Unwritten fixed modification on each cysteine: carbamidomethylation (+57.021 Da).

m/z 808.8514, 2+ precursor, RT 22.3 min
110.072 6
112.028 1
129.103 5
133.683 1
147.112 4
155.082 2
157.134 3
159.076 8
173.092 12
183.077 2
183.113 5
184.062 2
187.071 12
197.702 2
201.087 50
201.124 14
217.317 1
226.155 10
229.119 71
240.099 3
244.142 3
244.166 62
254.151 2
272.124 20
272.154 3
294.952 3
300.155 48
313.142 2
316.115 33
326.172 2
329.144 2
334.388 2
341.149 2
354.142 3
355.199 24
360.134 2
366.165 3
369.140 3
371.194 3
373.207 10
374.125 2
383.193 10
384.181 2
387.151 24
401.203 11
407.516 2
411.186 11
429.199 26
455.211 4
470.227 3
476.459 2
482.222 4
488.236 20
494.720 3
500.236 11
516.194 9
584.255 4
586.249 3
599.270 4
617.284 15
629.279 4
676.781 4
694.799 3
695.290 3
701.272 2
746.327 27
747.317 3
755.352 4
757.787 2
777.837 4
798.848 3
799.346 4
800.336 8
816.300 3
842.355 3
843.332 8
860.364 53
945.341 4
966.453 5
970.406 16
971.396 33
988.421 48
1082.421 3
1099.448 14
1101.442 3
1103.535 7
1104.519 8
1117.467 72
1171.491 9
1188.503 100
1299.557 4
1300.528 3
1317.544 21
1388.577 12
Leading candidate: LDAEAEQNEEDEPK
Match probability: 99%
Alternatives: none found
Modifications: none
Formula: C65H101N17O31
Monoisotopic mass: 1615.6849 Da
Intensity explained: 85%
Cleavages seen: 12 of 13
Observed mass: 1615.688 Da
Residues whose order the peaks leave open: L1-D2
Annotation:
  129.103 y1-18
  147.112 y1
  159.076 int DA-28
  173.092 int AE-28
  183.077 int AE-18
  187.071 int DA
  201.087 int AE
  201.124 a2
  226.155 y2-18
  229.119 b2
  244.166 y2
  272.124 int AEA
  300.155 b3
  316.115 int DAE
  329.144 int AEQ
  355.199 y3-18
  373.207 y3
  387.151 int DAEA
  401.203 a4
  411.186 b4-18
  429.199 b4
  470.227 y4-18
  482.222 b5-18
  488.236 y4
  494.720 y8^2+
  500.236 b5
  599.270 y5-18
  617.284 y5
  629.279 b6
  694.799 y12^2+
  746.327 y6
  800.336 prec-17^2+
  842.355 y7-18
  843.332 y7-17
  860.364 y7
  970.406 y8-18
  971.396 y8-17
  988.421 y8
  1099.448 y9-18
  1117.467 y9
  1188.503 y10
  1300.528 y11-17
  1317.544 y11
  1388.577 y12

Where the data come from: Species: Homo sapiens. Fragmentation used: HCD.